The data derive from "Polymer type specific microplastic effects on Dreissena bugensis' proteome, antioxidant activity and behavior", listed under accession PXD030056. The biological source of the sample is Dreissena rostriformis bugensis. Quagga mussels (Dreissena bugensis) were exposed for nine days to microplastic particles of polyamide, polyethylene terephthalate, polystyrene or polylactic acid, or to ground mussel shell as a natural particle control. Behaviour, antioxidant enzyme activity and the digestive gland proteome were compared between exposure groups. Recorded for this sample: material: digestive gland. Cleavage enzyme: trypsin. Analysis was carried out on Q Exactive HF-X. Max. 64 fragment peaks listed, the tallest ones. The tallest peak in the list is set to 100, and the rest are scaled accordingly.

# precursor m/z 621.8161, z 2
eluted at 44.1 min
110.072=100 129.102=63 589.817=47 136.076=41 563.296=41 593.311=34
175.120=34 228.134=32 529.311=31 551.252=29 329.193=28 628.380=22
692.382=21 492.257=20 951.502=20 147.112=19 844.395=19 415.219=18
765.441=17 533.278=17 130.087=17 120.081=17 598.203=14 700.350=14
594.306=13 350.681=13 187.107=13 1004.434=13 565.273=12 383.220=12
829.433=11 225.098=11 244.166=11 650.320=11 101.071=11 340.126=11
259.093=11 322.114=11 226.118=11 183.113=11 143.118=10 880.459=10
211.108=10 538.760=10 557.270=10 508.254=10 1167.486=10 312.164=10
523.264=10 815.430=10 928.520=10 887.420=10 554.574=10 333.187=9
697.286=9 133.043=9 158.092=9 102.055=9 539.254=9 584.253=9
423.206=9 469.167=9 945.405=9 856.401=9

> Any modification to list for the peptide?
Yep: oxidation on M8.

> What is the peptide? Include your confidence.
LNADHVIM(ox)GTR
Confidence: 0.99

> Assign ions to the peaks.
ion	m/z
immonium H	110.072
y1-NH3	158.092
y1	175.120
b2-NH3	211.108
b2	228.134
y3	333.187
y7-CH4SO++	383.220
y7++	415.219
y9++	508.254
a5	523.264
y5-CH4SO	529.311
y10-CH4SO++	533.278
b5	551.252
y10++	565.273
parent-CH4SO++	589.817
y5	593.311
y6-CH4SO	628.380
b6	650.320
y6	692.382
y7	829.433
y8-CH4SO	880.459
y9-CH4SO	951.502
Probable second peptide in the scan: DSHEEVYC(cam)GSHAYPGR, charge 3, m/z 621.93; its peaks: y3 329.193, b3 340.126, b4 469.167, y4 492.257, y5 563.296, y6 700.350, y9 1004.434